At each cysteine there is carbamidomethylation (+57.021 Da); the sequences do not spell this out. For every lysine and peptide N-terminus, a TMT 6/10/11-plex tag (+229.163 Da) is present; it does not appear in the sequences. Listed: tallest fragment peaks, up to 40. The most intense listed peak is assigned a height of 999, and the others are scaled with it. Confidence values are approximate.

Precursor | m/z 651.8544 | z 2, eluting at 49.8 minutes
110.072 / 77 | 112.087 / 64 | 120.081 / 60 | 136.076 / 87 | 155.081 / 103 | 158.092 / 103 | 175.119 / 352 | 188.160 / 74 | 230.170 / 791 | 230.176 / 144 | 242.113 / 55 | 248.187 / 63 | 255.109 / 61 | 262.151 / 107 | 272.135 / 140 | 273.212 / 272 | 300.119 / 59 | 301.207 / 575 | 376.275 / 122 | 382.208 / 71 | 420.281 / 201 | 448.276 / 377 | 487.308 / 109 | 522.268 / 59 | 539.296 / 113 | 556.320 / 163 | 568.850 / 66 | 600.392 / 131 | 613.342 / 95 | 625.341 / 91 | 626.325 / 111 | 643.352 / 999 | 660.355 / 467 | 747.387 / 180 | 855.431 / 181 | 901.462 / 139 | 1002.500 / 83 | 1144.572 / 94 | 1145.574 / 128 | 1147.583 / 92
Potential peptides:
#1 AFPDSPGLNR (confident)
Calculated monoisotopic mass: 1301.6931 Da
Precursor error: +0.9 ppm
Intensity explained: 79%
Taxon: Homo sapiens
Measured neutral mass: 1301.694 Da
Peak labels: 643.35 is y6, 230.17 is tag ion, 301.21 is b1, 660.36 is b4, 448.28 is b2, 175.12 is y1, 273.21 is a1, 420.28 is a2, 855.43 is y8, 747.39 is b5, 556.32 is y5, 272.14 is y2-NH3, 901.46 is b7, 539.30 is y5-NH3, 626.33 is y6-NH3, 158.09 is y1-NH3, 155.08 is internal-PG, 625.34 is y6-H2O, 1002.50 is y9, 382.21 is internal-PGLN, 112.09 is imm(R-NH3), 120.08 is imm(F), 300.12 is internal-PDS, 242.11 is internal-SPG

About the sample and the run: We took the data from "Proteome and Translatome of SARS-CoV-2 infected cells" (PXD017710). The sample was taken from Homo sapiens. Experimental condition: run type: fraction series; material: cells; fraction: 4. Protease used: trypsin. The fragmentation method was HCD, and the measurements were made on Q Exactive HF.